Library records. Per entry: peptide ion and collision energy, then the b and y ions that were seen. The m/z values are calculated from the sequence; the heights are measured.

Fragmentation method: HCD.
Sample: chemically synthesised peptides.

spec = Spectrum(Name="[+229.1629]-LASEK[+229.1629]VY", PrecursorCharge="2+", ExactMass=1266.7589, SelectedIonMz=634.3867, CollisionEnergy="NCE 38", Mz=[343.254, 414.291, 463.263, 494.316, 501.323, 543.850, 630.366, 638.407, 767.450, 854.482, 925.519], y=[100, 58, 3, 98, 25, 81, 54, 49, 19, 49, 87], ion=["b_1", "b_2", "y_6²⁺", "b_5²⁺", "b_3", "b_6²⁺", "b_4", "y_3", "y_4", "y_5", "y_6"])

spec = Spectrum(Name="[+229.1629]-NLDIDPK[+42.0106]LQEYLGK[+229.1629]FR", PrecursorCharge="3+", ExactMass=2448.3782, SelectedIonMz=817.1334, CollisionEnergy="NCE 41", Mz=[175.119, 322.187, 344.213, 368.737, 425.279, 457.297, 506.811, 571.332, 572.324, 635.361, 679.445, 685.408, 691.903, 736.467, 776.956, 800.435, 825.482, 849.551, 882.996, 897.488, 939.538, 1012.614, 1067.593, 1141.657, 1180.677, 1269.715, 1382.799, 1552.905, 1649.958], y=[15, 5, 41, 1, 3, 15, 11, 6, 84, 2, 3, 18, 3, 12, 4, 100, 32, 10, 2, 4, 2, 13, 10, 11, 2, 13, 11, 2, 8], ion=["y_1", "y_2", "b_1", "y_4²⁺", "y_5²⁺", "b_2", "y_6²⁺", "y_7²⁺", "b_3", "y_8²⁺", "y_3", "b_4", "y_9²⁺", "y_4", "y_10²⁺", "b_5", "y_11²⁺", "y_5", "y_12²⁺", "b_6", "y_13²⁺", "y_6", "b_7", "y_7", "b_8", "y_8", "y_9", "y_10", "y_11"])

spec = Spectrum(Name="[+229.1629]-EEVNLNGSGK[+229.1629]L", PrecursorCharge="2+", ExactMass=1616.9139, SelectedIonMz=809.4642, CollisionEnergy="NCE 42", Mz=[359.213, 488.255, 489.360, 546.381, 587.324, 633.413, 690.435, 701.367, 804.478, 814.451, 917.562, 928.494, 1031.605, 1129.569], y=[63, 100, 7, 19, 39, 6, 27, 58, 22, 19, 9, 13, 12, 6], ion=["b_1", "b_2", "y_2", "y_3", "b_3", "y_4", "y_5", "b_4", "y_6", "b_5", "y_7", "b_6", "y_8", "b_9"])

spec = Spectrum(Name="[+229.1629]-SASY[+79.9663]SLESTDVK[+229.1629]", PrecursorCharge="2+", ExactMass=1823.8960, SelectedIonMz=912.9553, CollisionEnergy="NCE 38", Mz=[317.202, 376.276, 388.239, 475.271, 475.344, 590.371, 691.419, 718.301, 778.451, 805.333, 907.493, 918.417, 1020.577, 1047.460, 1107.609, 1134.492, 1350.566, 1437.671, 1449.635, 1508.708], y=[42, 70, 35, 22, 100, 15, 11, 7, 22, 11, 11, 9, 5, 14, 7, 2, 14, 2, 3, 2], ion=["b_1", "y_1", "b_2", "b_3", "y_2", "y_3", "y_4", "b_4", "y_5", "b_5", "y_6", "b_6", "y_7", "b_7", "y_8", "b_8", "b_10", "y_10", "b_11", "y_11"])

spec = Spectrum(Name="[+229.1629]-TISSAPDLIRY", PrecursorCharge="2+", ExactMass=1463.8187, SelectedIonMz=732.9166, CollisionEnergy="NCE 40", Mz=[182.081, 331.218, 338.182, 444.302, 451.266, 531.334, 564.350, 618.366, 642.380, 679.377, 689.403, 776.430, 847.467, 901.483, 934.499, 1014.567, 1021.531, 1127.651, 1134.615], y=[3, 100, 20, 31, 7, 22, 67, 33, 4, 1, 42, 8, 4, 44, 4, 8, 9, 3, 5], ion=["y_1", "b_1", "y_2", "b_2", "y_3", "b_3", "y_4", "b_4", "b_10²⁺", "y_5", "b_5", "y_6", "y_7", "b_7", "y_8", "b_8", "y_9", "b_9", "y_10"])

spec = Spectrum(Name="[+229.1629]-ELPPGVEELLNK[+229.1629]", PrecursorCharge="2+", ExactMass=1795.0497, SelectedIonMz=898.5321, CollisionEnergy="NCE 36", Mz=[359.213, 376.276, 472.297, 490.319, 569.350, 603.403, 614.361, 662.887, 716.487, 719.429, 723.424, 822.492, 845.529, 951.535, 974.572, 1073.640, 1080.578, 1130.662, 1193.661, 1227.715, 1306.746, 1324.767, 1420.788, 1437.851], y=[96, 16, 100, 24, 16, 19, 13, 96, 13, 2, 5, 5, 11, 4, 13, 3, 7, 15, 5, 30, 10, 74, 4, 8], ion=["b_1", "y_1", "b_2", "y_2", "b_3", "y_3", "y_9²⁺", "y_10²⁺", "y_4", "y_11²⁺", "b_5", "b_6", "y_5", "b_7", "y_6", "y_7", "b_8", "y_8", "b_9", "y_9", "b_10", "y_10", "b_11", "y_11"])

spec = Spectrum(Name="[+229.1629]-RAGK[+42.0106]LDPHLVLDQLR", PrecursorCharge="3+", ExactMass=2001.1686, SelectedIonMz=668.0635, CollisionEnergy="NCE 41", Mz=[175.119, 288.203, 342.721, 386.271, 399.263, 416.262, 456.777, 497.296, 505.303, 514.330, 531.289, 545.822, 573.833, 630.375, 644.373, 684.435, 743.441, 797.519, 856.525, 912.546, 914.536, 993.584, 1090.637], y=[27, 4, 8, 9, 5, 46, 100, 18, 12, 17, 10, 2, 18, 4, 26, 6, 62, 6, 71, 66, 4, 8, 17], ion=["y_1", "y_2", "b_4²⁺", "b_1", "b_5²⁺", "y_3", "b_6²⁺", "y_8²⁺", "b_7²⁺", "b_3", "y_4", "y_9²⁺", "b_8²⁺", "b_9²⁺", "y_5", "b_4", "y_6", "b_5", "y_7", "b_6", "b_14²⁺", "y_8", "y_9"])

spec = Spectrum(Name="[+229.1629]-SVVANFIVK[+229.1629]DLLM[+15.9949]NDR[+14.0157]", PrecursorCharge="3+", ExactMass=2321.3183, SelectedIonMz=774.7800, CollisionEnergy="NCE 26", Mz=[189.135, 304.162, 317.202, 416.271, 515.339, 565.240, 632.350, 681.884, 700.419, 708.953, 738.426, 766.466, 791.408, 823.008, 879.550, 904.501, 1003.569, 1067.603], y=[100, 6, 9, 12, 13, 11, 11, 9, 9, 28, 10, 97, 39, 25, 30, 11, 7, 64], ion=["y_1", "y_2", "b_1", "b_2", "b_3", "y_4", "y_8²⁺", "y_9²⁺", "b_5", "b_9²⁺", "y_10²⁺", "b_10²⁺", "y_6", "b_11²⁺", "b_12²⁺", "y_13²⁺", "y_15²⁺", "b_15²⁺"])

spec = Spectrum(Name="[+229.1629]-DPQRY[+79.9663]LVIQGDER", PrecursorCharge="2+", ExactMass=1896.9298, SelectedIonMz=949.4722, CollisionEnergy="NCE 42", Mz=[175.119, 304.162, 345.197, 419.188, 476.210, 541.765, 570.308, 591.299, 604.269, 717.353, 777.377, 816.421, 929.505], y=[37, 100, 39, 2, 5, 3, 1, 1, 5, 4, 7, 3, 2], ion=["y_1", "y_2", "b_1", "y_3", "y_4", "b_6²⁺", "b_3", "b_7²⁺", "y_5", "y_6", "y_12²⁺", "y_7", "y_8"])

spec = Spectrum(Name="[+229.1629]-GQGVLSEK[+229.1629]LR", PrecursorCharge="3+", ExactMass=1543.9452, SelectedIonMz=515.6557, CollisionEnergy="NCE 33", Mz=[175.119, 323.234, 472.272, 571.340, 629.382, 629.888, 685.924], y=[100, 50, 50, 100, 100, 50, 100], ion=["y_1", "y_3²⁺", "b_3", "b_4", "b_8²⁺", "y_9²⁺", "b_9²⁺"])

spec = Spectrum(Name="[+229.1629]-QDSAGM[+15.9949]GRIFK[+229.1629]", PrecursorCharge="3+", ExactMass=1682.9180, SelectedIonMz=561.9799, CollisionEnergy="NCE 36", Mz=[120.081, 262.176, 318.718, 358.229, 376.276, 396.768, 425.279, 473.256, 523.344, 524.756, 527.307, 560.288, 606.342, 631.325, 636.428, 654.832, 663.856, 688.346, 835.382, 892.403], y=[8, 6, 5, 27, 60, 8, 48, 77, 100, 13, 4, 16, 24, 24, 64, 4, 14, 42, 4, 2], ion=["imm F", "y_2²⁺", "y_3²⁺", "b_1", "y_1", "y_4²⁺", "y_5²⁺", "b_2", "y_2", "b_8²⁺", "y_7²⁺", "b_3", "y_9²⁺", "b_4", "y_3", "b_10²⁺", "y_10²⁺", "b_5", "b_6", "b_7"])

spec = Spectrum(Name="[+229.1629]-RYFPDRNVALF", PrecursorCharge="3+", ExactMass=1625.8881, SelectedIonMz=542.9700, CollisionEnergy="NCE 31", Mz=[166.086, 193.639, 275.171, 279.170, 348.705, 386.271, 454.745, 532.796, 589.817, 639.351, 674.870, 696.403, 719.420, 731.412, 834.447, 908.483, 931.500, 1078.568, 1241.631], y=[49, 5, 2, 13, 6, 2, 29, 6, 8, 18, 100, 3, 14, 55, 1, 4, 10, 3, 2], ion=["y_1", "b_1²⁺", "b_2²⁺", "y_2", "b_3²⁺", "b_1", "b_5²⁺", "b_6²⁺", "b_7²⁺", "b_8²⁺", "b_9²⁺", "b_3", "y_6", "b_10²⁺", "y_7", "b_5", "y_8", "y_9", "y_10"])